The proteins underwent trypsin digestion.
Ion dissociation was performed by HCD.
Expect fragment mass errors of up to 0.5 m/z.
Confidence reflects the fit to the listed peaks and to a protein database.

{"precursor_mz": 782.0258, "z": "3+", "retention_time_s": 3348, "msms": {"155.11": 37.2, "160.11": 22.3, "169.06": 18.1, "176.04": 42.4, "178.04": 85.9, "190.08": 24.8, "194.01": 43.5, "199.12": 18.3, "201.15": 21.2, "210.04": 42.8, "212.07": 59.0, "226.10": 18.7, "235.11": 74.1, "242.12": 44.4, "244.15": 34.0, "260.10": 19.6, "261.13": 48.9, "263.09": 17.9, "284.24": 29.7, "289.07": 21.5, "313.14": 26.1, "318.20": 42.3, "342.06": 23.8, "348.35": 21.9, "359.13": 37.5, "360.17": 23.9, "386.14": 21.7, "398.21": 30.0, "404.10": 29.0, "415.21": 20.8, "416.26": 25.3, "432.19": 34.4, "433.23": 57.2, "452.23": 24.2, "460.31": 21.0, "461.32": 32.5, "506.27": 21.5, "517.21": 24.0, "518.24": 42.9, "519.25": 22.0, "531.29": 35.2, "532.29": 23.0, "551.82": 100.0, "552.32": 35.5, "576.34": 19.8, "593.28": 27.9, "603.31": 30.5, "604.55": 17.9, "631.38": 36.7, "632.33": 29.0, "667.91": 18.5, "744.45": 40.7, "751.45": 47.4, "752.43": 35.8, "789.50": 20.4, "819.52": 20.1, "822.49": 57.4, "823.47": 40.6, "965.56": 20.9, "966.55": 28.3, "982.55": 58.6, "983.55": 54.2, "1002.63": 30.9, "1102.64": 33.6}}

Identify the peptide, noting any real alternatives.
PGEPHLIDQDM(ox)LC(cam)AGYVNGNK
Posterior probability: 99%

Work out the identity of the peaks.
155.11  b2
261.13  y2
284.24  b3
318.20  y3
415.21  y4-NH3
432.19  y4
518.24  b5
531.29  y5
551.82  b10²⁺
631.38  b6
744.45  b7
751.45  y7
822.49  y8
982.55  y9 or y17²⁺
1102.64  b10

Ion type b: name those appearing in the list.
b2, b3, b5, b6, b7 and b10.

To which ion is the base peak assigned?
The ion b10²⁺ gives the peak at m/z 551.82; it corresponds to the first 10 residues (PGEPHLIDQD), charge 2+.

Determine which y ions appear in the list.
y2, y3, y4, y5, y7 and y8.

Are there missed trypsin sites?
No missed sites.